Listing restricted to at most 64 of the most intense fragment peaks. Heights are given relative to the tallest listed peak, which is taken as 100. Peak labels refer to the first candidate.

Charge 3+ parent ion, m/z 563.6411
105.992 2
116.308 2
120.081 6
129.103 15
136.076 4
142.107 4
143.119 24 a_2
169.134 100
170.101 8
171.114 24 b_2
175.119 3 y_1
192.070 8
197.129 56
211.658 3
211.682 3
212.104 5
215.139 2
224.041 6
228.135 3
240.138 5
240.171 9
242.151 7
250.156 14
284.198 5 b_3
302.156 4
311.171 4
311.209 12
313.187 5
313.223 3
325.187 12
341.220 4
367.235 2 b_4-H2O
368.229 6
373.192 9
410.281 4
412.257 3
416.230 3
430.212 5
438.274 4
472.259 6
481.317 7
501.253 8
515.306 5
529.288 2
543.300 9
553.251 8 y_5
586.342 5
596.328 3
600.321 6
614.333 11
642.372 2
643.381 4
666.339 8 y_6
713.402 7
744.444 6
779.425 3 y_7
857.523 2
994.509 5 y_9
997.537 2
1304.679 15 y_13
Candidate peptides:
  VALTPGGVSQLISN[Ammonia-loss]GHR (70%)
Observed mass: 1687.901 Da

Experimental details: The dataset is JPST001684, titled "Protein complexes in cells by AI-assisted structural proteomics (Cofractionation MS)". The sample under study is from Bacillus subtilis subsp. subtilis str. 168. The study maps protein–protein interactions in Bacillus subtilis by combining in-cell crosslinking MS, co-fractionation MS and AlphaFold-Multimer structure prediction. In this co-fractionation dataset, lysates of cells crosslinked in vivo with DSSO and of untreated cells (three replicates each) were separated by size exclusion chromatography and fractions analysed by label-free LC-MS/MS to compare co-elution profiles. Experimental condition: strain: 168. Proteins were cut into peptides with trypsin. Mass spectrometer used: Q Exactive.